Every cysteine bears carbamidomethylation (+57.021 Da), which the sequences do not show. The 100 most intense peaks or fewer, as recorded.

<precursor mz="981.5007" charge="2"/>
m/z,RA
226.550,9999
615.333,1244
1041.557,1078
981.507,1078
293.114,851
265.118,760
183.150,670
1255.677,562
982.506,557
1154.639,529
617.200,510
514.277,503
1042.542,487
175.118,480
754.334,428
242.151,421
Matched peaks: 615.333 y5, 1041.557 y9, 1154.639 y10 +L, 1255.677 y11 +T, 293.114 b2 +EY, 265.118 a2, 981.507 precursor²⁺
Sequences that fit: {"EYIATETLPDLTPEEIK": 0.90}
Molecular formula: C88H140N18O32
Calculated monoisotopic mass: 1960.9881 Da
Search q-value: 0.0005
Protein: NADP-dependent oxidoreductase domain-containing protein (FOMPIDRAFT_1024563, S8DZX5)
Residues: 251-267
Precursor neutral mass: 1960.987 Da

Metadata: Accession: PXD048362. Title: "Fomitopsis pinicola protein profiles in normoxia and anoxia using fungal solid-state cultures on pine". The sample material stems from Fomitopsis pinicola. The digest was prepared with trypsin. Which instrument? Orbitrap Exploris 480.